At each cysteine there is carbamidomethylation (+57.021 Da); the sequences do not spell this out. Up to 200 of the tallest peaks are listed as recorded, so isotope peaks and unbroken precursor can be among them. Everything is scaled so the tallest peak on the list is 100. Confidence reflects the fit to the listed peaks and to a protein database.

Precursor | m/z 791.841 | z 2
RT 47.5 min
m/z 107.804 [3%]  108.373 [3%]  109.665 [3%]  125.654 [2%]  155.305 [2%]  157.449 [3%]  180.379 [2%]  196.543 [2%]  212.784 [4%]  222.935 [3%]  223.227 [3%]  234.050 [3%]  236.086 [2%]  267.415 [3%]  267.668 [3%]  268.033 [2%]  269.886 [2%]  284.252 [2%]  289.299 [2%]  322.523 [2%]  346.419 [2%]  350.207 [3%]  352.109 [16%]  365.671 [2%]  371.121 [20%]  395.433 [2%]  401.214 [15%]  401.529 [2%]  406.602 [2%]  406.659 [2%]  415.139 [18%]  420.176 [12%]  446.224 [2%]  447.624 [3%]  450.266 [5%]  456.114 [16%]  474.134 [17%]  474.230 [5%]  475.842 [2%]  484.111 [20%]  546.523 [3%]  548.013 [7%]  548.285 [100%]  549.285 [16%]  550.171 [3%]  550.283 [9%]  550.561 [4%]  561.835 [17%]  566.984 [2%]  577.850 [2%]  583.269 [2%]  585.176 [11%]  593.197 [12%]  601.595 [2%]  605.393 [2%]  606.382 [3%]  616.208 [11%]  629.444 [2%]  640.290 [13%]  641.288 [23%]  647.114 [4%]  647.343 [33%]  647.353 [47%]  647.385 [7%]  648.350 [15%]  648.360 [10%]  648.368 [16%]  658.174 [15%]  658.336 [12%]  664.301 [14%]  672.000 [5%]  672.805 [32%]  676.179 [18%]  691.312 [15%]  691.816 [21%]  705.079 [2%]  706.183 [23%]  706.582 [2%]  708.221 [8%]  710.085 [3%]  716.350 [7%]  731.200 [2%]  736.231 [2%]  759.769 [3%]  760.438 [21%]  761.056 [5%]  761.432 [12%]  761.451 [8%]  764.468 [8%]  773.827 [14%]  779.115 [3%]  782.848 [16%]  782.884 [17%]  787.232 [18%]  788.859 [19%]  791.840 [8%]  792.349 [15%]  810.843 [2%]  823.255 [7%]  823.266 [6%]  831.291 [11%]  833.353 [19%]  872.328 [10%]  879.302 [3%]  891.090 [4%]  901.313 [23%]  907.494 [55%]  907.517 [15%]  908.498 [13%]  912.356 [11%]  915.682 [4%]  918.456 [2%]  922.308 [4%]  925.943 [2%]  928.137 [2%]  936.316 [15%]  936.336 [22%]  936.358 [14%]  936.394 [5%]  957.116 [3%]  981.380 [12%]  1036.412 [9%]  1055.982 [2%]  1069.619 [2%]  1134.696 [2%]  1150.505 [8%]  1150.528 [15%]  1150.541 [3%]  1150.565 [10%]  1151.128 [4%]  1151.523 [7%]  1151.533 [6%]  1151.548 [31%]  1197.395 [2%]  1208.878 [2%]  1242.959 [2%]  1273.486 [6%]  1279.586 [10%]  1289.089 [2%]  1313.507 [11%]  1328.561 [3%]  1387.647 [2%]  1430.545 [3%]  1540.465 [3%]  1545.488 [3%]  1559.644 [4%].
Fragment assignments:
y3	401.214
y4	548.285
y5	647.353
y6	760.438
y7	907.494
y8	1150.528
y9	1279.586
y9^2	640.290
b5	676.179
b6	823.255
b7	936.336
b4-18	415.139
b5-18	658.174
prec-18^2	782.848
prec^2	791.840
y4 isotope	549.285
y5 isotope	648.350
y5 isotope	648.360
prec^2 isotope	792.349
y7 isotope	908.498
Interpretation: DSTEY(+79.97)FIVFEPR - 0.90
Molecular formula: C70H100N15O25P; Calculated mass: 1581.6752 Da; Share of listed intensity explained: 33%; Bond coverage: 7 of 11; Protein's organism: Homo sapiens; Order not shown by the fragments: D1-T3, E10-R12

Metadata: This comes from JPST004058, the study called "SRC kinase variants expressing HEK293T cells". Material from Homo sapiens was analysed. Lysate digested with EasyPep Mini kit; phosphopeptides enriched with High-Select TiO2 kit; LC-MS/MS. Recorded for this sample: strain: HEK293T; material: cell lysate; extract: TiO2 phosphopeptide enrichment. The proteins underwent trypsin digestion.